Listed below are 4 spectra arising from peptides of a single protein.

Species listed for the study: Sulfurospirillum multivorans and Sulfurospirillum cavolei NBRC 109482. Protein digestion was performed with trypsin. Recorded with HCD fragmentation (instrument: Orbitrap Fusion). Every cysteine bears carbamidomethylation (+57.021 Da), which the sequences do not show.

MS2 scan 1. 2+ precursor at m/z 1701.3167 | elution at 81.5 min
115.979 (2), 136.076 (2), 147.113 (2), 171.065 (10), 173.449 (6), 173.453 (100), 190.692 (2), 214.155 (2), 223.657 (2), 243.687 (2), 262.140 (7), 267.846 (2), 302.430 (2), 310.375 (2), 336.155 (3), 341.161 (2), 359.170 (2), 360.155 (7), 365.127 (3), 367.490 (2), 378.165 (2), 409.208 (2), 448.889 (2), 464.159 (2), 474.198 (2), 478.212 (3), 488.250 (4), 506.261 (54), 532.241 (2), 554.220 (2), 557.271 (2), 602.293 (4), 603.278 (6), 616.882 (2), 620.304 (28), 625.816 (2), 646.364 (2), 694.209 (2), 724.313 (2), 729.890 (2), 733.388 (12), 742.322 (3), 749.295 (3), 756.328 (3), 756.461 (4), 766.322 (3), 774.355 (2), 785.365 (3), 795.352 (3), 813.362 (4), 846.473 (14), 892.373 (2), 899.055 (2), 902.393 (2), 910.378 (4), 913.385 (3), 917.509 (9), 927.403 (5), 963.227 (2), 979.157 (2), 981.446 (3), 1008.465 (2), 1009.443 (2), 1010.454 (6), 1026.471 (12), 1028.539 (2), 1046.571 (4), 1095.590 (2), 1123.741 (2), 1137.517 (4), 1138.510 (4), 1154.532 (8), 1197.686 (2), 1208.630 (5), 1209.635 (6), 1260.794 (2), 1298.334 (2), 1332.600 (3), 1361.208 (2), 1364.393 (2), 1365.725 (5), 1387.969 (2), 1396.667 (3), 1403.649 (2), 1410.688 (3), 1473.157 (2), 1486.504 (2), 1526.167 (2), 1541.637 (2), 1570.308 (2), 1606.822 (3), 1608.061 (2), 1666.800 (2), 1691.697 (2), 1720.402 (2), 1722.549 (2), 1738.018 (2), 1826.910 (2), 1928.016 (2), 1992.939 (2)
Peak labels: 147.113 is y1, 262.140 is y2, 409.208 is y3, 506.261 is y4, 620.304 is y5, 733.388 is y6, 846.473 is y7, 917.509 is y8, 1208.630 is y10, 1606.822 is y14, 478.212 is b4, 742.322 is b6, 813.362 is b7, 927.403 is b8, 1026.471 is b9, 1154.532 is b10, 488.250 is y4-18, 602.293 is y5-18, 603.278 is y5-17, 1028.539 is y9-17, 724.313 is b6-18, 795.352 is b7-18, 910.378 is b8-17, 1008.465 is b9-18, 1009.443 is b9-17, 785.365 is a7, 336.155 is int. TYA, 359.170 is int. NPF, 360.155 is int. PFD, 365.127 is int. FGC, 474.198 is int. NPFD, 136.076 is imm Y, 1209.635 is y10 isotope
Sequence: LFGCTYANVQPNSGSQANQGVYQALLNPFDK (99%)

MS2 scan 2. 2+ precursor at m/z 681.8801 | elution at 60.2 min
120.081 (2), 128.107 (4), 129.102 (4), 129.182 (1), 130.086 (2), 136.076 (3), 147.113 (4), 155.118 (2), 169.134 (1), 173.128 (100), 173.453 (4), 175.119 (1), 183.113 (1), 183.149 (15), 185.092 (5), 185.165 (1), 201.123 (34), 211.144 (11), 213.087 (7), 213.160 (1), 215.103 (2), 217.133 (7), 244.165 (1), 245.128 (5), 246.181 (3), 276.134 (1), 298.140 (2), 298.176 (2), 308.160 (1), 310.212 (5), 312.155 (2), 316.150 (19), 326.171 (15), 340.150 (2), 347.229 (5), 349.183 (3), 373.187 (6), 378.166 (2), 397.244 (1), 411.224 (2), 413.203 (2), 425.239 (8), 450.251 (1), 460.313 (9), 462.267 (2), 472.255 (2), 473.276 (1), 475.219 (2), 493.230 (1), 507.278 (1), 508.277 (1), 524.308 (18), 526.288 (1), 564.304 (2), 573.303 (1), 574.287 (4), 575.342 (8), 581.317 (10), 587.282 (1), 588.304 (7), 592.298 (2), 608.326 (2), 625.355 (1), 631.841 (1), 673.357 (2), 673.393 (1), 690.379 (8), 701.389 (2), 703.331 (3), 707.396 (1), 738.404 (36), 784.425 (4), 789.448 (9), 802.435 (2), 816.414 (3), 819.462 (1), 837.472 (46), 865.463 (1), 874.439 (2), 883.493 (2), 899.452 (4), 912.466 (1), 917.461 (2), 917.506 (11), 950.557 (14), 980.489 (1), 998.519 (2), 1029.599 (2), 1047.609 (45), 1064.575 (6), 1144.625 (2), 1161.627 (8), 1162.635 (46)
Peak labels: 147.113 is y1, 246.181 is y2, 347.229 is y3, 460.313 is y4, 575.342 is y5, 738.404 is y6, 837.472 is y7, 950.557 is y8, 1047.609 is y9, 524.308 is y9^2, 1162.635 is y10, 201.123 is b2, 316.150 is b3, 413.203 is b4, 526.288 is b5, 625.355 is b6, 129.102 is y1-18, 130.086 is y1-17, 819.462 is y7-18, 1029.599 is y9-18, 1144.625 is y10-18, 573.303 is y10-17^2, 183.113 is b2-18, 298.140 is b3-18, 508.277 is b5-18, 998.519 is b9-18, 173.128 is a2, 183.149 is int. PI-28, 185.092 is int. DP-28, 185.165 is int. IV-28, 211.144 is int. PI, 213.087 is int. DP, 213.160 is int. IV, 215.103 is int. VD, 310.212 is int. PIV, 312.155 is int. VDP, 326.171 is int. DPI, 378.166 is int. VYD, 425.239 is int. VDPI, 473.276 is int. PIVY, 493.230 is int. YDLT, 588.304 is int. PIVYD, 701.389 is int. PIVYDL, 136.076 is imm Y
Sequence: TVDPIVYDLTVK (99%)
Another precursor seems to contribute: LMANYISISADGTVTGTTTK, 3+, precursor 682.02. Ions: 507.278 is y5, 608.326 is y6, 707.396 is y7, 865.463 is y9, 980.489 is y10

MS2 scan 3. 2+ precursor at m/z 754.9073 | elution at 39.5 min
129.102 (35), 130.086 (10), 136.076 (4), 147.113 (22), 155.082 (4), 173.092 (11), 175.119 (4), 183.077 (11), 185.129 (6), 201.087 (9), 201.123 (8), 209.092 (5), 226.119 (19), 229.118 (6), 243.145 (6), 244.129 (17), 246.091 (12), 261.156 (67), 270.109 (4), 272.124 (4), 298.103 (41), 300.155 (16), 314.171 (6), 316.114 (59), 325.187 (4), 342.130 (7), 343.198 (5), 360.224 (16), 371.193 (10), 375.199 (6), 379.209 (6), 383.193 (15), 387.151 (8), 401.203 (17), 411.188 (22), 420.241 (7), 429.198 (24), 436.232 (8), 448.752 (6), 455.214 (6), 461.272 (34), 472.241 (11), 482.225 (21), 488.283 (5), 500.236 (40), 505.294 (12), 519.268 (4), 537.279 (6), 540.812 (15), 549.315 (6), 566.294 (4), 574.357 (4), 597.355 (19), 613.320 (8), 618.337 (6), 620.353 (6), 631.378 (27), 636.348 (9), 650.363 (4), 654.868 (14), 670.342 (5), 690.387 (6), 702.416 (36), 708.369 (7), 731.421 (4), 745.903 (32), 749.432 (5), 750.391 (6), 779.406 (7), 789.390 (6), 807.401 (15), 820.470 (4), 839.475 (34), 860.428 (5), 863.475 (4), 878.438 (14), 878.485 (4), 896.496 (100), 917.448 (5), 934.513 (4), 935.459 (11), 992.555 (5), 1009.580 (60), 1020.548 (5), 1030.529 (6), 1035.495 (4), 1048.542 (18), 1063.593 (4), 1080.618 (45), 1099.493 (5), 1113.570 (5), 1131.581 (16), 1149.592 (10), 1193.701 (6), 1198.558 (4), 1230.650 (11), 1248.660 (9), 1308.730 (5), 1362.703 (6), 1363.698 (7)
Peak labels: 147.113 is y1, 261.156 is y2, 360.224 is y3, 461.272 is y4, 574.357 is y5, 631.378 is y6, 702.416 is y7, 839.475 is y8, 420.241 is y8^2, 896.496 is y9, 448.752 is y9^2, 1009.580 is y10, 505.294 is y10^2, 1080.618 is y11, 540.812 is y11^2, 1193.701 is y12, 597.355 is y12^2, 1308.730 is y13, 654.868 is y13^2, 690.387 is y14^2, 201.087 is b2, 316.114 is b3, 429.198 is b4, 500.236 is b5, 613.320 is b6, 670.342 is b7, 807.401 is b8, 878.438 is b9, 935.459 is b10, 1048.542 is b11, 1149.592 is b12, 1248.660 is b13, 1362.703 is b14, 129.102 is y1-18, 130.086 is y1-17, 243.145 is y2-18, 244.129 is y2-17, 343.198 is y3-17, 878.485 is y9-18, 992.555 is y10-17, 1063.593 is y11-17, 183.077 is b2-18, 298.103 is b3-18, 411.188 is b4-18, 482.225 is b5-18, 789.390 is b8-18, 860.428 is b9-18, 917.448 is b10-18, 1030.529 is b11-18, 1131.581 is b12-18, 566.294 is b12-18^2, 1230.650 is b13-18, 173.092 is a2, 401.203 is a4, 472.241 is a5, 779.406 is a8, 1020.548 is a11, 745.903 is precursor-18^2, 185.129 is int. LA, 201.123 is int. TV, 229.118 is int. DL, 300.155 is int. ADL, 371.193 is int. ADLA, 379.209 is int. ALGH, 1363.698 is b14 isotope
Sequence: EADLALGHAGITVNK (99%)

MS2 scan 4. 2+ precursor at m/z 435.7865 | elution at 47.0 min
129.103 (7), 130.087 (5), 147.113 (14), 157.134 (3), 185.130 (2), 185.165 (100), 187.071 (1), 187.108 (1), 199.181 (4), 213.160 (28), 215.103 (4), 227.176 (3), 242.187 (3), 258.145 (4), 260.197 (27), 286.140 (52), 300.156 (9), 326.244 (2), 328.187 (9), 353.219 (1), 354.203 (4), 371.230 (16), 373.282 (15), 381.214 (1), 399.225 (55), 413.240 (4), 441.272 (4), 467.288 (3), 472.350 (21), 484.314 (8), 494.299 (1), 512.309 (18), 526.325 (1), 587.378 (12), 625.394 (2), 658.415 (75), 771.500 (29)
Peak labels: 147.113 is y1, 260.197 is y2, 373.282 is y3, 472.350 is y4, 587.378 is y5, 658.415 is y6, 771.500 is y7, 213.160 is b2, 399.225 is b4, 129.103 is y1-18, 130.087 is y1-17, 242.187 is y2-18, 381.214 is b4-18, 185.165 is a2, 371.230 is a4, 157.134 is int. LA-28, 185.130 is int. LA, 187.071 is int. AD, 187.108 is int. DV-28, 199.181 is int. LI-28, 215.103 is int. DV, 227.176 is int. LI, 286.140 is int. ADV, 300.156 is int. LAD, 326.244 is int. VLI, 328.187 is int. DVL, 441.272 is int. DVLI
Sequence: VLADVLIK (99%)

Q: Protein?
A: Serine hydroxymethyltransferase (glyA1, A0AA86ALX2, Sulfurospirillum multivorans).

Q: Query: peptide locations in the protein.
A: TVDPIVYDLTVK (6-17), LFGCTYANVQPNSGSQANQGVYQALLNPFDK (81-111), VLADVLIK (291-298), EADLALGHAGITVNK (326-340).

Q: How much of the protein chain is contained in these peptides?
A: A total of 66 of 415 residues (16%).